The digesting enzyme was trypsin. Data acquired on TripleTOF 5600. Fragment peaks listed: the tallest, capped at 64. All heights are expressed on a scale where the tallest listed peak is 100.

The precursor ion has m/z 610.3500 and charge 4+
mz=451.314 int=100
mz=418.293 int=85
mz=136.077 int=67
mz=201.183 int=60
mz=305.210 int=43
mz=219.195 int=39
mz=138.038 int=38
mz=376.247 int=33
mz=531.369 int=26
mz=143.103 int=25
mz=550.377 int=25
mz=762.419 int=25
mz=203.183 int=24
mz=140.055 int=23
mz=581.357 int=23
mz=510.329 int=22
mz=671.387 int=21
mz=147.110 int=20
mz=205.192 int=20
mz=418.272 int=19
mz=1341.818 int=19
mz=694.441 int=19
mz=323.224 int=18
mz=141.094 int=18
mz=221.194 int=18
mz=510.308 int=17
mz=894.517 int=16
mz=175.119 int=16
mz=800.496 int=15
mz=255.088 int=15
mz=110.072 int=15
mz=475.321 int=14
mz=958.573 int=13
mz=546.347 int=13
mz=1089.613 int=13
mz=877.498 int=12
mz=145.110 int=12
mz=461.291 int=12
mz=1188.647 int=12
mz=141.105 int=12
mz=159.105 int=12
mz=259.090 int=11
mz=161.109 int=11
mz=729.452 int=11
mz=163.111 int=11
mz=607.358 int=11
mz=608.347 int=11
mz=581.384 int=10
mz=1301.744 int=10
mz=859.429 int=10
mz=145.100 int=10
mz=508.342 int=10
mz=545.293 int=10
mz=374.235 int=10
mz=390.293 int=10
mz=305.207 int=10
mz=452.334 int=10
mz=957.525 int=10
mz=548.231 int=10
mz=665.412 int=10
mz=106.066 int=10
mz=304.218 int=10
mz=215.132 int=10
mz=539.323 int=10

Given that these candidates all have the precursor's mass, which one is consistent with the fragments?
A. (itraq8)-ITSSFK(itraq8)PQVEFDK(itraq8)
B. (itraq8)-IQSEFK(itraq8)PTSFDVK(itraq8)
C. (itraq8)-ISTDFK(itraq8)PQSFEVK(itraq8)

Option B: (itraq8)-IQSEFK(itraq8)PTSFDVK(itraq8). Matching the b and y ions to the spectrum gives 2 for A, 7 for B and 3 for C.

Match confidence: 99%
Annotation: 451.314 y1+, 550.377 y2+, 665.412 y3+, 418.293 b1+, 546.347 b2+, 762.419 b4+, 1341.818 b6+, 671.387 b6++, 894.517 y10-H2O++, 390.293 a1+, 548.231 int. PTSFD, 305.210 intact tag